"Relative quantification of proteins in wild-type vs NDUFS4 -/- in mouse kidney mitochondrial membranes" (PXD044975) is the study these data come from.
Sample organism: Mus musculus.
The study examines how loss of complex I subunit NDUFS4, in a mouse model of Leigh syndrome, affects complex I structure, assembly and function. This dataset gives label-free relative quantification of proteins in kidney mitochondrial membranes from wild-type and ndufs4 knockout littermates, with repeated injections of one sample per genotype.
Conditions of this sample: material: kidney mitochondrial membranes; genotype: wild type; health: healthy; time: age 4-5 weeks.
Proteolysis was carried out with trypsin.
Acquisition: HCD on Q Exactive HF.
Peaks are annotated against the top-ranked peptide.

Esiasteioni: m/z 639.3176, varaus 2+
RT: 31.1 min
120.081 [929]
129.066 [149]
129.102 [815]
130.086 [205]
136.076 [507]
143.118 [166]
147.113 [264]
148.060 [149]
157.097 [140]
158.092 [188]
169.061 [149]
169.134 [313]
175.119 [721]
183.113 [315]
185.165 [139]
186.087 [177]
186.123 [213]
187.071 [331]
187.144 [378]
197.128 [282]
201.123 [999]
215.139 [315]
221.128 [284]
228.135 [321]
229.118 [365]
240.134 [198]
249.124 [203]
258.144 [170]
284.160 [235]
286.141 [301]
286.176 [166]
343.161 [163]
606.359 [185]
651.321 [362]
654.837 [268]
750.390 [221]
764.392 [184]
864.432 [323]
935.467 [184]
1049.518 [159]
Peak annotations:
- 120.08: imm. F
- 158.09: y1-NH3
- 175.12: y1
- 201.12: a2
- 229.12: b2
- 343.16: b3
- 651.32: y5
- 750.39: y6
- 864.43: y7
- 935.47: y8
- 1049.52: y9
Call: DLNANVNSFQR
ID confidence: firm
Molecular formula: C53H84N18O19 | Precursor error: +3.6 ppm | Cleavages seen: 6 of 10 | Protein's organism: Mus musculus | Precursor neutral mass: 1276.621 Da | Residues the ladder does not order: D1-L2, N7-Q10